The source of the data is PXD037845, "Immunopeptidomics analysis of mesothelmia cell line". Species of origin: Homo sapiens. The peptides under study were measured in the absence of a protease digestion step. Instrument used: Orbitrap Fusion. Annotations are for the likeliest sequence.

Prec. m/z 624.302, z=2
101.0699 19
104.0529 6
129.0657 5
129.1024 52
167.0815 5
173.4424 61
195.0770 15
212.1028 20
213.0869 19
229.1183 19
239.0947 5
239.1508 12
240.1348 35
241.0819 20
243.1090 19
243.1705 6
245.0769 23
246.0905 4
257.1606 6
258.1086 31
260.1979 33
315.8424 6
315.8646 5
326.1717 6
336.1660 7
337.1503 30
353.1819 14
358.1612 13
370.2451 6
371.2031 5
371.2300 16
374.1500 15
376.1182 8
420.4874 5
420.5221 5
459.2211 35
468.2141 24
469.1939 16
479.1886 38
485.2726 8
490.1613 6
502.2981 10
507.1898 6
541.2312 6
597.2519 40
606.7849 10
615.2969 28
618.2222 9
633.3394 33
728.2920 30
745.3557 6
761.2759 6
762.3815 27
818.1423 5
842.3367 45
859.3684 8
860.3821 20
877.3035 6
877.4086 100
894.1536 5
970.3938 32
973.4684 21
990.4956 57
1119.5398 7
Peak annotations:
m/z 260.1979: y2 +KL
m/z 502.2981: y4 +NQ
m/z 633.3394: y5 +M
m/z 762.3815: y6 +E
m/z 877.4086: y7 +D
m/z 990.4956: y8 +I
m/z 1119.5398: y9 +E
m/z 258.1086: b2 +QE
m/z 243.1705: y2-NH3
m/z 370.2451: y3-H2O
m/z 371.2300: y3-NH3
m/z 485.2726: y4-NH3
m/z 745.3557: y6-NH3
m/z 860.3821: y7-NH3
m/z 973.4684: y8-NH3
m/z 241.0819: b2-NH3
m/z 353.1819: b3-H2O
m/z 468.2141: b4-H2O
m/z 469.1939: b4-NH3
m/z 597.2519: b5-H2O
m/z 728.2920: b6-H2O
m/z 842.3367: b7-H2O
m/z 970.3938: b8-H2O
m/z 101.0699: a1
m/z 615.2969: precursor-H2O(2+)
m/z 229.1183: int ID
m/z 243.1090: int NQ
m/z 245.0769: int DE
m/z 246.0905: int MN
m/z 257.1606: int QK
m/z 358.1612: int EID
m/z 371.2031: int NQK
m/z 374.1500: int MNQ
m/z 376.1182: int DEM
m/z 490.1613: int DEMN
m/z 104.0529: M immonium
Assignment: QEIDEMNQKL
Reliability: near certain
Molecular formula: C51H86N14O20S
Monoisotopic mass: 1246.5864 Da
Share of listed intensity explained: 64%
Backbone bonds with an ion: 7 of 9
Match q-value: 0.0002
Organism: Homo sapiens
Order not shown by the fragments: N7-Q8, K9-L10